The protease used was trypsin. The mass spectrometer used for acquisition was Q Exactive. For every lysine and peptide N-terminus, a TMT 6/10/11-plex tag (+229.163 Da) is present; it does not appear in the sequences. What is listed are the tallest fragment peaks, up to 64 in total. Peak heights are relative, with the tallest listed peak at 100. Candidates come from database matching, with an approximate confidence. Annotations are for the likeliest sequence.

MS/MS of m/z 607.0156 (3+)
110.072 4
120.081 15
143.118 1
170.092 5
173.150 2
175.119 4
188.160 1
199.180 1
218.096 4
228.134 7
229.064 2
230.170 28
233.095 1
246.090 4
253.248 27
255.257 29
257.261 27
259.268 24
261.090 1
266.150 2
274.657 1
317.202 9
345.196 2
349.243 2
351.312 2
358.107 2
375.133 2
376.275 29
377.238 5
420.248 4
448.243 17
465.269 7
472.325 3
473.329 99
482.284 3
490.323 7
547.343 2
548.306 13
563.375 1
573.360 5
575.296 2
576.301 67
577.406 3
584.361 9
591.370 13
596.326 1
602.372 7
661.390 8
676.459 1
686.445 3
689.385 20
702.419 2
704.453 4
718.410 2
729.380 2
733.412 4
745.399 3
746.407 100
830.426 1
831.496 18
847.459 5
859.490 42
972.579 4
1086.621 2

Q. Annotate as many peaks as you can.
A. y1 = 376.275, y2 = 473.329, y3 = 602.372, y4 = 733.412, y5 = 847.459, b1 = 317.202, b2 = 448.243, b3 = 576.301, b4 = 689.385, b5 = 746.407, b6 = 859.490, b7 = 972.579, b8 = 1086.621, y3-H2O = 584.361, y5-NH3 = 830.426, b5-NH3 = 729.380, a2 = 420.248, a3 = 548.306, a4 = 661.390, a5 = 718.410, a6 = 831.496, NM-CO internal = 218.096, IN internal = 228.134, ME-CO internal = 233.095, NM internal = 246.090, ME internal = 261.090, NME internal = 375.133, cleaved tag = 230.170

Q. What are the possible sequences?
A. SMQIGLINMEPK
Assignment confidence: almost certain, 99%
Probable co-eluting peptide: FLTLFENENGHIR, 3+, precursor 607.00. Ions: y1 = 175.119, y4 = 482.284, b2 = 490.323, b3 = 591.370, y5 = 596.326, b4 = 704.453